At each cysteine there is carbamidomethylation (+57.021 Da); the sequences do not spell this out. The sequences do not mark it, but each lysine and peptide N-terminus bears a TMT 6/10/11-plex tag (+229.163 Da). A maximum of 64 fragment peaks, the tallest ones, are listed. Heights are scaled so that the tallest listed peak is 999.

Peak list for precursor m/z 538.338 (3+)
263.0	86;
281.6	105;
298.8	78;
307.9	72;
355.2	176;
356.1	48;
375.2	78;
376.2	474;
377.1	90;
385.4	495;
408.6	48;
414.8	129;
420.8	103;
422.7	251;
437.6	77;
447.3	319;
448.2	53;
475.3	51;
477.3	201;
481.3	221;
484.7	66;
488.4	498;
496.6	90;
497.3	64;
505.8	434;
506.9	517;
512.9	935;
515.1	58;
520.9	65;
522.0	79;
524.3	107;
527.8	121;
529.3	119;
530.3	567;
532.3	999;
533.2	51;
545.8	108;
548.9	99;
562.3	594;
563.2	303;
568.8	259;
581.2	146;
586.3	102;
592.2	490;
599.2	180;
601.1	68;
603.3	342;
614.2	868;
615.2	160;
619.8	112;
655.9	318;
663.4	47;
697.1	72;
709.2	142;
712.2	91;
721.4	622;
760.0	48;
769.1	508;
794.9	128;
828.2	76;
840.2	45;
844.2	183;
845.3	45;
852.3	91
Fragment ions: 375.2 = y3 +SIR, 488.4 = y4 +I, 601.1 = y5 +I, 769.1 = y7 +PA, 385.4 = y7++, 505.8 = y10++ +PGS, 562.3 = y11++ +I, 603.3 = b3 +FII, 844.2 = b6 +PGS, 422.7 = b6++, 506.9 = b8++ +PA, 619.8 = b10++ +II, 663.4 = b11++ +S, 532.3 = parent-H2O+++, 845.3 = b6 13C
First choice: FIIPGSPAIISIR
How sure: very strong
Next best: none found
Chemical formula: C74[13C]4H130N17[15N]O18
Bonds covered: 7 of 12
Neutral mass: 1611.992 Da

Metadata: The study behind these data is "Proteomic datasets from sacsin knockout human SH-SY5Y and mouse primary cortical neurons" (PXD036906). Source species: Mus musculus. Digestion was done with trypsin. Dissociation method: CID. The fragment scans are low resolution (about ±0.5 m/z).